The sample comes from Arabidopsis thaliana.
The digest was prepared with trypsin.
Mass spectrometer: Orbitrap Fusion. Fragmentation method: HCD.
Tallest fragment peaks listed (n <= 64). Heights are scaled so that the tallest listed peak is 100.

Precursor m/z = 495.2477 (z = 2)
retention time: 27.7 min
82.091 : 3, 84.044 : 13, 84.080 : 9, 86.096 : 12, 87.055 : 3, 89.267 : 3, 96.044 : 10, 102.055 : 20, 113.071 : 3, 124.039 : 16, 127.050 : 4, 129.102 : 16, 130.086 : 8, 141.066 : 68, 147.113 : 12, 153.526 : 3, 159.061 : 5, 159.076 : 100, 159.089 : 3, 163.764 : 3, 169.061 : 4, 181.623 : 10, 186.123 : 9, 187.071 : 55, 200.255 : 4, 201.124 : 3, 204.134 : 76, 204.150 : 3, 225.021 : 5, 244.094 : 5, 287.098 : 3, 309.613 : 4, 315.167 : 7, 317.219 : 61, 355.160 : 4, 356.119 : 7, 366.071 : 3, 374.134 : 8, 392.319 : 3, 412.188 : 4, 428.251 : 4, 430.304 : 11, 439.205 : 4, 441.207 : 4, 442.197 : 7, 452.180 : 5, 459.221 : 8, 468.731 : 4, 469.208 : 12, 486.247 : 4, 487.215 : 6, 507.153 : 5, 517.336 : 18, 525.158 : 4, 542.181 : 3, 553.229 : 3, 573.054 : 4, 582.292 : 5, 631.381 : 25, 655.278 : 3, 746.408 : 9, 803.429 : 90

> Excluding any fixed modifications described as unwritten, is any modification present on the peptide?
None to report.

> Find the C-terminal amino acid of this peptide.
Lysine (K).

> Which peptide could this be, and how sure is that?
GEGDNSILGK
Confidence: 99%
Other candidates: nothing close

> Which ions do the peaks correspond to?
84.044 (Imm-E-H2O); 84.080 (Imm-K-NH3); 86.096 (Imm-L/I); 87.055 (Imm-N); 102.055 (Imm-E); 129.102 (y1-H2O); 130.086 (y1-NH3); 147.113 (y1); 159.076 (a2); 169.061 (b2-H2O); 186.123 (y2-H2O); 187.071 (b2); 201.124 (SI internal); 204.134 (y2); 244.094 (b3); 287.098 (GDN internal); 315.167 (NSI internal); 317.219 (y3); 374.134 (GDNS internal); 428.251 (NSIL internal); 430.304 (y4); 486.247 (parent-H2O++); 517.336 (y5); 542.181 (b6-H2O); 631.381 (y6); 746.408 (y7); 803.429 (y8)

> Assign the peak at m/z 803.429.
The peak at m/z 803.429 is the ion y8, which here means the last 8 residues (GDNSILGK), charge 1+.

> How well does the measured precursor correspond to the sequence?
The deviation from the calculated m/z of 495.2485 is -1.7 ppm.

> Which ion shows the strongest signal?
Ion a2 is the peak at m/z 159.076: the first 2 residues (GE), charge 1+, minus CO.